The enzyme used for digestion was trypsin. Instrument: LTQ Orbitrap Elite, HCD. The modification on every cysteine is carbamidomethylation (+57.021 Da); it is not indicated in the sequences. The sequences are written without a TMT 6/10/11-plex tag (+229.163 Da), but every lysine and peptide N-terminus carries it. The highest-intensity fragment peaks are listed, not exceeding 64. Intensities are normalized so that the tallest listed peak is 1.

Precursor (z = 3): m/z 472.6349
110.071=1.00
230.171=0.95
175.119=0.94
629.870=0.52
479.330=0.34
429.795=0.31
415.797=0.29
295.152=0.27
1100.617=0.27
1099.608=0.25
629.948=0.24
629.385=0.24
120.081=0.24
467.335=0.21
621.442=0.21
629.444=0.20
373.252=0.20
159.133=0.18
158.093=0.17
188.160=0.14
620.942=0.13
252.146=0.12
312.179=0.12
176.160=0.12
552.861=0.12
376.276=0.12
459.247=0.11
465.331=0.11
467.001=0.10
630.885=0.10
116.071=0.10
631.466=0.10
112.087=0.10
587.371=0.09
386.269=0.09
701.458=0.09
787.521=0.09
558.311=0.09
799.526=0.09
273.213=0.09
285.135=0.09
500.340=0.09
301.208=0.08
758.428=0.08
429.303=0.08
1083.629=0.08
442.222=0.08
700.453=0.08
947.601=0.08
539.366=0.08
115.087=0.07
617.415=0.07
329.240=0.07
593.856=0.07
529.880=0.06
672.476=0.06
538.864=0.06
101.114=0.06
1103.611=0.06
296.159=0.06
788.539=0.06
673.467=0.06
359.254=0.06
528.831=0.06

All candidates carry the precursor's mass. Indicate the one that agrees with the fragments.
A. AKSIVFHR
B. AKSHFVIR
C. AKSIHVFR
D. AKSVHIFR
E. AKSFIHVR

A, sequence AKSIVFHR.

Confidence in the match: 0.99
Marked peaks: 110.071 imm H, 112.087 imm R-NH3, 120.081 imm F, 158.093 y1-NH3, 175.119 y1, 230.171 whole tag, 273.213 a1, 295.152 y2-NH3, 301.208 b1, 312.179 y2, 373.252 b3 2+, 429.795 b4 2+, 442.222 y3-NH3, 459.247 y3, 479.330 b5 2+, 552.861 b6 2+, 558.311 y4, 758.428 y6